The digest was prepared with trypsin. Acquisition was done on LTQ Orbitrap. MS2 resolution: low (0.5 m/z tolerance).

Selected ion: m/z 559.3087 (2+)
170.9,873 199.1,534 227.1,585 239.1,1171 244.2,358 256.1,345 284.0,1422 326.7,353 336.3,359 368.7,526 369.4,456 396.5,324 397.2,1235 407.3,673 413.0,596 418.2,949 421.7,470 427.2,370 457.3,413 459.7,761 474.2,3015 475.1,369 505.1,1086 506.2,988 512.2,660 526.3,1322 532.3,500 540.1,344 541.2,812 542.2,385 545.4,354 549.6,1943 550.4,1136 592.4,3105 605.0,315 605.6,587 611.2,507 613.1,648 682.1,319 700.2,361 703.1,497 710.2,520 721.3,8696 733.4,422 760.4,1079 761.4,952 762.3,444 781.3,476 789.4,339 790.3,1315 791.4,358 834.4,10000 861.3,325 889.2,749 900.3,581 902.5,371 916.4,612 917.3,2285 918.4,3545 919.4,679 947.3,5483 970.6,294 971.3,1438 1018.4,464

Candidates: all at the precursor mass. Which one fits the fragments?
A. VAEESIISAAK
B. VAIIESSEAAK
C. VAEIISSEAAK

B = VAIIESSEAAK.

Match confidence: firm, 99%
Fragment matches: 418.2 is y4 | 505.1 is y5 +S | 592.4 is y6 +S | 721.3 is y7 +E | 834.4 is y8 +I | 947.3 is y9 +I | 474.2 is y9^2 | 1018.4 is y10 +A | 170.9 is b2 +VA | 284.0 is b3 +I | 397.2 is b4 +I | 526.3 is b5 +E | 613.1 is b6 +S | 700.2 is b7 +S | 900.3 is b9 +EA | 971.3 is b10 +A | 703.1 is y7-H2O | 256.1 is a3 | 550.4 is precursor-H2O^2